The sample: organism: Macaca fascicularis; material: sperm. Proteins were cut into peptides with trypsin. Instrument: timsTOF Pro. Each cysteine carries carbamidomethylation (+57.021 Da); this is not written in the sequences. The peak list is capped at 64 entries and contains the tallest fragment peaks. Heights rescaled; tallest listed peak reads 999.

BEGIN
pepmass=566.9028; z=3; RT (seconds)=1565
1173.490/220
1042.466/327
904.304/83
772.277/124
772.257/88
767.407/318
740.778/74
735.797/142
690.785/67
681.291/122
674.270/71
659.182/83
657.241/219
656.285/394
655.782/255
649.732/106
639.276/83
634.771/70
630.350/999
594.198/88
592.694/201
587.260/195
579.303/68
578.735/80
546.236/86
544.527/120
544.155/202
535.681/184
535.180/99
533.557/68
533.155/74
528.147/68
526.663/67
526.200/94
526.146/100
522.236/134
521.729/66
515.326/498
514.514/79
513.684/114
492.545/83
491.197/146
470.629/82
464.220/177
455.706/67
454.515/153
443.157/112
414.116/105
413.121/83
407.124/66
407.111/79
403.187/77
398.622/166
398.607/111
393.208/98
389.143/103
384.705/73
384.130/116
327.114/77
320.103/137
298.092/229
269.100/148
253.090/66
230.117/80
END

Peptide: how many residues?
It has 13 residues.

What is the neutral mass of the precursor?
With 1.00728 as the proton mass, (m/z − 1.00728) × 3 = 1697.687 Da.

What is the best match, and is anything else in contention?
N(+0.98)LCHMDCHDLLNR, probability 98%

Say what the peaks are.
630.350,y5
515.326,y4
656.285,y10 2+ iso1
1042.466,y8
767.407,y6
655.782,y10 2+
298.092,internal CH
1173.490,y9
657.241,b5
544.155,internal CHMD
592.694,b9 2+
587.260,y9 2+
464.220,y7 2+
735.797,y11 2+
772.277,b6
384.130,internal HMD
389.143,b3
535.180,b8 2+
526.200,b4
413.121,internal DCH
578.735,y9-NH3 2+
528.147,internal DCHD
455.706,y7-NH3 2+
526.663,b8-NH3 2+
253.090,internal HD
521.729,y8 2+